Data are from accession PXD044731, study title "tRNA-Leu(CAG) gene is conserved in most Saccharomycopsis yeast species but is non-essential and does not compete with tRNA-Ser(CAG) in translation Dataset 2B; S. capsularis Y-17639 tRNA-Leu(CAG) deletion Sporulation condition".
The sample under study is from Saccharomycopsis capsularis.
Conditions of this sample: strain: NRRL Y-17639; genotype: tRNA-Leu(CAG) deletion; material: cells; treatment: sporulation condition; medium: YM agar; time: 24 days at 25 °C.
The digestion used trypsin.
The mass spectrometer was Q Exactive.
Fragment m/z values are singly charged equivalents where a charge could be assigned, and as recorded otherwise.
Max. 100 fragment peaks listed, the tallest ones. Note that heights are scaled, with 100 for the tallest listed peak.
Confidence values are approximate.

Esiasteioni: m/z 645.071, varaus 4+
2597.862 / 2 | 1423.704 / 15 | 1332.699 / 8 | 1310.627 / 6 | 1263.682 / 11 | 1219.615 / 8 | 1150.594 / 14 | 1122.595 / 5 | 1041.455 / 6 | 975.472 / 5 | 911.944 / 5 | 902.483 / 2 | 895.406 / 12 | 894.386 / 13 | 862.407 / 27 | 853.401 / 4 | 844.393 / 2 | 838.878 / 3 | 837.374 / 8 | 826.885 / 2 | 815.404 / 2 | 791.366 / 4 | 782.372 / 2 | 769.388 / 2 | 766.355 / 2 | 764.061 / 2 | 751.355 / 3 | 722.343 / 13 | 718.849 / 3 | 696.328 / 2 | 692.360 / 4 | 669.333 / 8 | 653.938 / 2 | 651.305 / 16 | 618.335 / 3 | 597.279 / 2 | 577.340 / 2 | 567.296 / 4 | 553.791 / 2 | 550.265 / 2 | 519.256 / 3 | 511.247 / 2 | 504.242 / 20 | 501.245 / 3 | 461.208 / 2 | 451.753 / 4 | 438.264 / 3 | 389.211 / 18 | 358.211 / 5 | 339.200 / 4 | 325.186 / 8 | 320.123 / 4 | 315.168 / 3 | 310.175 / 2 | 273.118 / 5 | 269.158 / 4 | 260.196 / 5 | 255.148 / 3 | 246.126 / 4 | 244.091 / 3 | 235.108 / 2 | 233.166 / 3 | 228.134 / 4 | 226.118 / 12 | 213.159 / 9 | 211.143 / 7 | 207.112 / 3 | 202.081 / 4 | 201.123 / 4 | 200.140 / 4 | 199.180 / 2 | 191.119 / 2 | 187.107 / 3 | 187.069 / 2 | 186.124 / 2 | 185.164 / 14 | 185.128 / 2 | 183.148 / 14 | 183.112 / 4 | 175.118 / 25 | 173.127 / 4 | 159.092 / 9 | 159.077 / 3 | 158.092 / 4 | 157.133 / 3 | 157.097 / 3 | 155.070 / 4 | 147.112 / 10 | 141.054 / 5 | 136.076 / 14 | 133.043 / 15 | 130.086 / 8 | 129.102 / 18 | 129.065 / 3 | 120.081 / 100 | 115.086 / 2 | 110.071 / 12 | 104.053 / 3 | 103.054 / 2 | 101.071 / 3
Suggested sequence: LPQVPRPNM(ox)TIC(cam)IFGDAFDVDR
P(correct): 98%
Modifications: oxidation on M9 and carbamidomethylation on C12
Calculated monoisotopic mass: 2576.2516 Da
Share of listed intensity explained: 56%
Backbone bonds with an ion: 16 of 21
Protein: Ribosomal protein (DASC09_042810, A0AAV5QQF4)
Precursor neutral mass: 2576.255 Da
Residues whose order the peaks leave open: L1-P2, P5-P7, M9-T10, V20-D21
Peak identities:
m/z 101.07: Q immonium
m/z 104.05: M immonium
m/z 120.08: F immonium
m/z 133.04: C(cam) immonium
m/z 158.09: y1-NH3
m/z 159.08: int DA-CO
m/z 175.12: y1
m/z 183.15: a2
m/z 187.07: int DA
m/z 200.14: int QV-CO
m/z 211.14: b2
m/z 226.12: int PQ
m/z 228.13: int QV
m/z 244.09: int GDA
m/z 273.12: y2-NH3
m/z 320.12: int FGD
m/z 325.19: int PQV
m/z 339.20: b3
m/z 389.21: y3
m/z 438.26: b4
m/z 451.75: b8(2+)
m/z 504.24: y4
m/z 567.30: b10-NH3(2+)
m/z 651.31: y5
m/z 722.34: y6
m/z 837.37: y7
m/z 894.39: y8
m/z 895.41: y15(2+)
m/z 1041.46: y9
m/z 1122.60: a10
m/z 1150.59: b10
m/z 1263.68: b11
m/z 1423.70: b12